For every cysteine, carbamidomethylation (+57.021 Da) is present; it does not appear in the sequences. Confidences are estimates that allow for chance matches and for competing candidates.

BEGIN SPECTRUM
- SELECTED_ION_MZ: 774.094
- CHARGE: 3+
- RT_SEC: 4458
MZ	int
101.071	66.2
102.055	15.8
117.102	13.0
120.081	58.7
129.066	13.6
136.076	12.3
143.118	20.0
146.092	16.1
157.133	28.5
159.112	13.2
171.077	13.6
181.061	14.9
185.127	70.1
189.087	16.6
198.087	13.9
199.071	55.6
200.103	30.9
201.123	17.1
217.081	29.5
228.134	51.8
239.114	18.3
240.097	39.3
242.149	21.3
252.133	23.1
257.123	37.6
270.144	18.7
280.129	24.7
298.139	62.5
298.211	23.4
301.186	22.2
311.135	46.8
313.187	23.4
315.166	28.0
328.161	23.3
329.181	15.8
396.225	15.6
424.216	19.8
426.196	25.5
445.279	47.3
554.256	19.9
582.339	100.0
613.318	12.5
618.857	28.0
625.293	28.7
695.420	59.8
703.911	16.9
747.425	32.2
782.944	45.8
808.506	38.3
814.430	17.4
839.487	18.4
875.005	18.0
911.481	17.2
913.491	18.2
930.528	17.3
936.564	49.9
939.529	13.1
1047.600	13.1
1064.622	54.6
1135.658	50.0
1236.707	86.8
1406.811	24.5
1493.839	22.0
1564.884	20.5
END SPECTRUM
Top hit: ESVQQAIASGITAQQIIHFLR(+10.01) (99%)
PTMs: a heavy SILAC label on R21
Formula: C96[13C]6H168N26[15N]4O31
Theoretical neutral mass: 2319.2574 Da
Intensity explained: 75%
From protein: General transcription factor IIH subunit 4 (GTF2H4, Q92759)
Protein positions: 349-369
Precursor neutral mass: 2319.260 Da
Stretches of unproven order: E1-S2, V3-Q5, G10-I11
Peak labels:
  582.339 y4
  1236.707 y10
  185.127 y1
  101.071 Imm-Q
  298.139 b3-18
  695.420 y5
  120.081 Imm-F
  199.071 b2-18
  1064.622 y8
  228.134 int(VQ)
  1135.658 y9
  936.564 y7
  445.279 y3
  782.944 y14^2
  808.506 y6
  257.123 int(QQ)
  747.425 y13^2
  200.103 int(QA)
  217.081 b2
  625.293 b6-18
  315.166 int(SVQ)
  618.857 y10^2
  426.196 b4-18
  1406.811 y12
  298.211 y2
  313.187 int(QAI)
  328.161 int(QQA)
  1493.839 y13
  242.149 int(QI)
  1564.884 y14
  554.256 b5-18
  839.487 y15^2
  875.005 y16^2
  930.528 y17-17^2
  703.911 y12^2
  189.087 a2
  102.055 a1
  329.181 int(IASG)
  1047.600 y8-17

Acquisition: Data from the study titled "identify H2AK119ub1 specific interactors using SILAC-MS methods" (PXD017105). Organism of origin: Homo sapiens. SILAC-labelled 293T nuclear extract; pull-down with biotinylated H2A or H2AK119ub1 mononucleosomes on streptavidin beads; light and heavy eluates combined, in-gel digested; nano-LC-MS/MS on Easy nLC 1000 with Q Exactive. The sample: strain: HEK293T; material: nuclear extract pull-down; extract: mononucleosome pull-down, in-gel digest; bait: H2AK119ub1 mononucleosome and unmodified H2A mononucleosome mixed. Digestion protease: trypsin. Fragmentation was carried out by HCD, with Q Exactive as the instrument.